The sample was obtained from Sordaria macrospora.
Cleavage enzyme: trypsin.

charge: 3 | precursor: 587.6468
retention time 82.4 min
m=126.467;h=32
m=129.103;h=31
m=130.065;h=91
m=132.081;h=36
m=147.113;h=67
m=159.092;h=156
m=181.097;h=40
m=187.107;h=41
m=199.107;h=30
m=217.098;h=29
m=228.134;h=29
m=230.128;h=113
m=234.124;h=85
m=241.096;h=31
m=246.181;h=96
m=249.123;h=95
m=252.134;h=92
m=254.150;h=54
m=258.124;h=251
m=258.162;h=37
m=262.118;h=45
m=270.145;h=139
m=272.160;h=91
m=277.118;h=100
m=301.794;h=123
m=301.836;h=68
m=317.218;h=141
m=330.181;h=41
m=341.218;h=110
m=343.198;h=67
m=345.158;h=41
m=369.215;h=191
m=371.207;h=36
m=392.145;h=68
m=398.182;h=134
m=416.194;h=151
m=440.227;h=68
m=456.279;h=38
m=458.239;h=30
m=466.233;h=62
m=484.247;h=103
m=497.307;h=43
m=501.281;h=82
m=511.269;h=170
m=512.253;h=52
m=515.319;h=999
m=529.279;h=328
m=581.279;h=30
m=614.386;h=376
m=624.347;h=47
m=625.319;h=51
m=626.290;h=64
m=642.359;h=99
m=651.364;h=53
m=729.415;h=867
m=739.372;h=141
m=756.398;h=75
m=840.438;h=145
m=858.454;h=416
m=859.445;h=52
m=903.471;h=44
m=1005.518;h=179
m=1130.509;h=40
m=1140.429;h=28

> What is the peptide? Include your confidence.
WAISALNFEDVPTAVK (high, 99%)

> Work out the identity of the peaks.
515.319 = y5; 729.415 = y7; 858.454 = y8; 614.386 = y6; 529.279 = b5; 258.124 = b2; 369.215 = int VPTA; 1005.518 = y9; 511.269 = b5-H2O; 159.092 = immonium W; 840.438 = y8-H2O; 317.218 = y3; 739.372 = b7-NH3; 270.145 = int PTA; 230.128 = a2; 277.118 = int FE; 642.359 = b6; 246.181 = y2; 249.123 = int FE-CO; 252.134 = int PTA-H2O; 272.160 = int AIS; 234.124 = int NF-CO; 501.281 = a5; 756.398 = b7; 392.145 = int FED; 440.227 = b4-H2O; 343.198 = int AISA; 147.113 = y1; 254.150 = int AIS-H2O; 624.347 = b6-H2O; 262.118 = int NF; 903.471 = b8; 497.307 = y5-H2O; 181.097 = int PT-H2O; 1130.509 = b10-NH3; 258.162 = y5^2; 371.207 = b3; 129.103 = y1-H2O; 199.107 = int PT; 458.239 = b4; 228.134 = int LN

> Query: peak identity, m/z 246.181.
m/z 246.181 is assigned as y2, that is, the last 2 residues (VK), charge 1+.

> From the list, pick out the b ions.
b2, b3, b4, b5, b6, b7 and b8.

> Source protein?
Uncharacterized protein (SMACR_01495, A0A8S8ZLF6), residues 377 to 392.

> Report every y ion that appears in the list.
y1, y2, y3, y5, y6, y7, y8 and y9.